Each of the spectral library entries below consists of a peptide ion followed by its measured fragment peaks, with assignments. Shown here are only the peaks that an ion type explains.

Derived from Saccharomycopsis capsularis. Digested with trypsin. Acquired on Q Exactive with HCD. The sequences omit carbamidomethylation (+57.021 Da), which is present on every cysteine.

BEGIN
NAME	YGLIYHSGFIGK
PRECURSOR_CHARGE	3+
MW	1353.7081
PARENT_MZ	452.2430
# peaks
110.071:13(imm. H) 120.080:10(imm. F) 129.102:10(y1-H2O) 130.086:7(y1-NH3) 136.075:100(imm. Y) 143.117:8(int. GL-CO)
147.112:8(y1) 171.112:6(int. GL) 186.123:4(y2-H2O) 187.107:2(y2-NH3) 193.097:4(a2) 199.180:7(int. LI-CO)
204.134:15(y2) 221.091:7(b2) 225.098:3(int. HS) 227.174:4(int. LI) 273.134:2(int. YH-CO) 284.194:6(int. GLI)
292.129:3(int. SGF) 301.128:8(int. YH) 317.216:2(y3) 334.173:2(b3) 364.197:3(y7-H2O++) 373.202:10(y7++)
429.188:3(int. HSGF) 445.724:2(y8-H2O++) 454.734:5(y8++) 511.275:3(y9++) 521.305:1(y5) 596.320:2(y11++)
596.826:2(y11++ isotope) 608.334:8(y6) 745.397:7(y7) 908.452:6(y8)
END
Match probability: 99%

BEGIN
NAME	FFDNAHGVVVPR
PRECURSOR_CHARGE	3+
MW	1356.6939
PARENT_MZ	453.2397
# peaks
110.071:19(imm. H) 120.081:100(imm. F) 175.119:4(y1) 181.108:1(int. AH-CO) 195.088:2(int. HG) 209.104:2(int. AH)
230.076:5(int. DN) 235.107:1(int. FD-CO) 255.145:6(y2-NH3) 256.165:2(int. GVV) 263.101:2(int. FD) 267.148:10(a2)
272.171:7(y2) 294.155:2(int. HGV) 371.240:3(y3) 377.145:2(int. FDN) 382.231:11(y7++) 417.749:1(y8++)
470.306:7(y4) 474.770:1(y9++) 532.284:4(y10++) 569.373:5(y5) 605.815:4(y11++) 626.395:24(y6)
763.454:6(y7) 834.488:2(y8)
END
Match probability: 99%